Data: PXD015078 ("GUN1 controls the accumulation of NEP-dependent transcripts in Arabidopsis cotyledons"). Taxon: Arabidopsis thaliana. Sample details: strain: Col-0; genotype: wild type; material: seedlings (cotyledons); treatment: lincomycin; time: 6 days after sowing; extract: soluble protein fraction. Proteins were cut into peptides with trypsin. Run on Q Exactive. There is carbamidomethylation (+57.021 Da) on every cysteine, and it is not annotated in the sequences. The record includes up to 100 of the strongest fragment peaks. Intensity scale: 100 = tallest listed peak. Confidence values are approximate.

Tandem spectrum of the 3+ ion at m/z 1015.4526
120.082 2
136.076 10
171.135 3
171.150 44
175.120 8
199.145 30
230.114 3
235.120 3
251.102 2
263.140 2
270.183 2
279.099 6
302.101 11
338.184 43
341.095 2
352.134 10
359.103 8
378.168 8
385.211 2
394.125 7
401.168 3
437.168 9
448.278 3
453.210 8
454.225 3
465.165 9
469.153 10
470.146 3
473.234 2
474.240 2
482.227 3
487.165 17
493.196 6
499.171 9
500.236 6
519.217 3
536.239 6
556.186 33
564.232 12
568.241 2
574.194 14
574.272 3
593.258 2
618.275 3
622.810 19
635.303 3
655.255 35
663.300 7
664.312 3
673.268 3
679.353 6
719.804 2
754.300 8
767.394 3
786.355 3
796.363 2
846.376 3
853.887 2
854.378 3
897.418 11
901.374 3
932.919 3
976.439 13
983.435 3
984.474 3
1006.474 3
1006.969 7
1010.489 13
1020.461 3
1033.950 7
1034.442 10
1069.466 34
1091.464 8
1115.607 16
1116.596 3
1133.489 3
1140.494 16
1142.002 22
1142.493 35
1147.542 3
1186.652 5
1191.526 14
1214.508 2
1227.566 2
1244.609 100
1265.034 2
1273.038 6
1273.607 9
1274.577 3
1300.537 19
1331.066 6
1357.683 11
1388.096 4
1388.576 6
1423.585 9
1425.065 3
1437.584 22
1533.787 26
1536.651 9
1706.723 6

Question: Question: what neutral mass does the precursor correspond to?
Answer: M = (m/z − 1.00728) × 3 = 3043.336 Da.

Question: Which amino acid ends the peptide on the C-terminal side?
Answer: It is arginine (R).

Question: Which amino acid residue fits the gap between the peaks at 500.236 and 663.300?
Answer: The separation is 163.064, consistent with tyrosine (Y) at residue mass 163.063.

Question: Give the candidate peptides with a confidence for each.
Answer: VVADDYVTDDSGTGIVHCAPAFGEDDYR, firm

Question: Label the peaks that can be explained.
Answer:
| m/z | ion |
|---|---|
| 171.15 | a2 |
| 338.18 | y2 |
| 1069.47 | y9 |
| 199.15 | b2 |
| 1437.58 | y12 |
| 1142.00 | y21^2 |
| 1300.54 | y11 |
| 1140.49 | y10 |
| 1191.53 | y22^2 |
| 976.44 | y18^2 |
| 302.10 | internal-ADD |
| 136.08 | Y immonium |
| 1536.65 | y13 |
| 1423.59 | y26^2 |
| 465.17 | internal-ADDY |
| 1091.46 | y20^2 |
| 453.21 | y3 |
| 754.30 | y6 |
| 175.12 | y1 |
| 378.17 | internal-DYV |
| 394.13 | internal-DDY |
| 663.30 | b6 |
| 1033.95 | y19^2 |
| 1273.04 | y23^2 |
| 500.24 | b5 |
| 493.20 | internal-DDYV |
| 1388.10 | y25^2 |
| 1133.49 | y21-NH3^2 |
| 901.37 | y7 |
| 932.92 | y17^2 |
| 401.17 | internal-VADD |
| 482.23 | b5-H2O |
| 635.30 | a6 |
| 270.18 | b3 |
| 568.24 | y4 |
| 120.08 | F immonium |
| 853.89 | y15^2 |
| 385.21 | b4 |

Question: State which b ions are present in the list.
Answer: b2, b3, b4, b5 and b6.

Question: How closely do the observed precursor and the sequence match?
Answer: theoretical_mz=1015.4453; error=+7.2 ppm.

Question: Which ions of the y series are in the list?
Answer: y1, y2, y3, y4, y6, y7, y9, y10, y11, y12, y13, y15, y17, y18, y19, y20, y21, y22, y23, y25 and y26.